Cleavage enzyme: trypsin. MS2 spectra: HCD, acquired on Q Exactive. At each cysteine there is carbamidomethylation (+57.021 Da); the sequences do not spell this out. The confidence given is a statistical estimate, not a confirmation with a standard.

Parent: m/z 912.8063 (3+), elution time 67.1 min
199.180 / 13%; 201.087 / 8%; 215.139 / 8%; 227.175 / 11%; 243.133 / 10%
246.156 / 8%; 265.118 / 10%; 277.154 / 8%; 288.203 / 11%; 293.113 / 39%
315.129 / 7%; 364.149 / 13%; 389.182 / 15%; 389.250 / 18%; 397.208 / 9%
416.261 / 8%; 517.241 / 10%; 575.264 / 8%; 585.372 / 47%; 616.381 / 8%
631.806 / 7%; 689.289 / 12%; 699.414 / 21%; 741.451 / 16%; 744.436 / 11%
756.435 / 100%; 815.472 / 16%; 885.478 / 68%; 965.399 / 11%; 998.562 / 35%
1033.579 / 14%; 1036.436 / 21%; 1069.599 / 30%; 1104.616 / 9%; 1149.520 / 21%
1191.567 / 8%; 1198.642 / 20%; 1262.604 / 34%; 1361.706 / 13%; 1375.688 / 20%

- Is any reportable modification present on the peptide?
  Nope.

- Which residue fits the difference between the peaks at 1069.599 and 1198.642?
  The separation is 129.043, consistent with glutamate (E) at residue mass 129.043.

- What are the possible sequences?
  ILPYQQGDFEALYEALEGNPVTIR
Estimated probability: 99%
Lower-ranked matches: none close

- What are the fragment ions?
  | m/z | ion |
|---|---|
| 756.435 | y7 |
| 885.478 | y8 |
| 585.372 | y5 |
| 293.113 | int. YE |
| 998.562 | y9 |
| 1262.604 | b11 |
| 1069.599 | y10 |
| 699.414 | y6 |
| 1375.688 | b12 |
| 1198.642 | y11 |
| 389.250 | y3 |
| 389.182 | int. PYQ |
| 199.180 | a2 |
| 364.149 | int. YEA |
| 1361.706 | y12 |
| 689.289 | int. PYQQGD |
| 227.175 | b2 |
| 288.203 | y2 |
| 517.241 | int. PYQQ |
| 243.133 | int. LE |
| 265.118 | int. YE-CO |
| 201.087 | int. EA |
| 1191.567 | b10 |
| 277.154 | int. LY |
| 215.139 | int. TI |

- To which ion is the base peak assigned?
  At m/z 756.435 the ion is y7, which denotes the last 7 residues (GNPVTIR), charge 1+.

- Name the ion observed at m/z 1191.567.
  At m/z 1191.567: b10, corresponding to the first 10 residues (ILPYQQGDFE), charge 1+.

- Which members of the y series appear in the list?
  y2, y3, y5, y6, y7, y8, y9, y10, y11 and y12.